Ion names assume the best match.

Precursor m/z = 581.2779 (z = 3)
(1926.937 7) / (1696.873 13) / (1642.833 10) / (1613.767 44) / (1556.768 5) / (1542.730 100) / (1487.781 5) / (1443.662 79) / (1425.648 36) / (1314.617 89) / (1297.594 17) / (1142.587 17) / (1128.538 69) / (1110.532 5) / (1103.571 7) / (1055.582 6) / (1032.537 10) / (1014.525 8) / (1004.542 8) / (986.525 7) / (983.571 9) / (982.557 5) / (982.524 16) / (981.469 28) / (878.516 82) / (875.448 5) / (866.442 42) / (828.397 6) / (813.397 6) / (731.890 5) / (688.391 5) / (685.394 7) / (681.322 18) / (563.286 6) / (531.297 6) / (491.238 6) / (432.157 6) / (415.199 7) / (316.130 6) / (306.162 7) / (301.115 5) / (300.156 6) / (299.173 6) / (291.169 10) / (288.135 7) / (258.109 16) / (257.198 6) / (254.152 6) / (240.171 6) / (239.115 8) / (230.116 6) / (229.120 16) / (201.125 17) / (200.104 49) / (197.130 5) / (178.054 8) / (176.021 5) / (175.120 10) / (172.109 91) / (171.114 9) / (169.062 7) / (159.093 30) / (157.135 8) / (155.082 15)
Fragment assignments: {"159.093": "imm W", "171.114": "int(AV)", "172.109": "a_2", "200.104": "b_2", "201.125": "int(VE-CO)", "229.120": "int(VE)", "288.135": "int(EW-CO)", "291.169": "y_3", "299.173": "b_3", "300.156": "int(AVE)", "316.130": "int(EW)", "415.199": "int(VEW)", "491.238": "y_9^2+", "681.322": "y_6", "866.442": "y_8", "981.469": "y_9", "1110.532": "y_10-H2O", "1128.538": "y_10", "1297.594": "y_11-NH3", "1314.617": "y_11", "1425.648": "y_12-H2O", "1443.662": "y_12", "1542.730": "y_13", "1613.767": "y_14"}
Potential peptides:
1. [Carbamidomethyl]-AAVEWFDGKDFQGSK (favoured)
Neutral mass: 1740.812 Da

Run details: The sample was prepared from Homo sapiens. Protein digestion was performed with trypsin. Instrument: Orbitrap Exploris 480. Fragment m/z values are singly charged equivalents where a charge could be assigned, and as recorded otherwise.